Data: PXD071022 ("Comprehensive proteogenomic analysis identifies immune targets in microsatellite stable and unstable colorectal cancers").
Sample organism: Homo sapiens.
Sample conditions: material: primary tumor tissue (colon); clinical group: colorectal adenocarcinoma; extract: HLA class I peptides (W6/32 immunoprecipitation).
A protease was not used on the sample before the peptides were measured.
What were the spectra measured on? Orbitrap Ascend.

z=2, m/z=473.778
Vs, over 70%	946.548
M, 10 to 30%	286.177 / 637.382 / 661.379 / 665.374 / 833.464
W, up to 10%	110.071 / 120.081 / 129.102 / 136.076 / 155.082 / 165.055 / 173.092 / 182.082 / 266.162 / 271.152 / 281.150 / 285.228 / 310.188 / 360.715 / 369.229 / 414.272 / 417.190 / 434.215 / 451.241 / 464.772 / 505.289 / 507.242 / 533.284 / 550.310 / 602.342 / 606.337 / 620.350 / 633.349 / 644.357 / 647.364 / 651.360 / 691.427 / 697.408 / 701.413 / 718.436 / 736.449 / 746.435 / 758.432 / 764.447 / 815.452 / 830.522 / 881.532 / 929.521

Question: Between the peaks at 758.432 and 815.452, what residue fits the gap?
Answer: A residue mass of 57.021, that of glycine (G), matches the observed gap of 57.020.

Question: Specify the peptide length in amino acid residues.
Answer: Peptide length = 8 residues.

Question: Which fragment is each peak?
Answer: 136.08: Imm-Y; 271.15: b2; 286.18: y3; 414.27: y4; 417.19: b3-NH3; 434.22: b3; 464.77: precursor-H2O 2+; 505.29: a4; 533.28: b4; 644.36: b5-NH3; 661.38: b5; 758.43: b6; 815.45: b7; 946.55: precursor

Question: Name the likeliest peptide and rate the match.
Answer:
1. NRYVKPGL	99%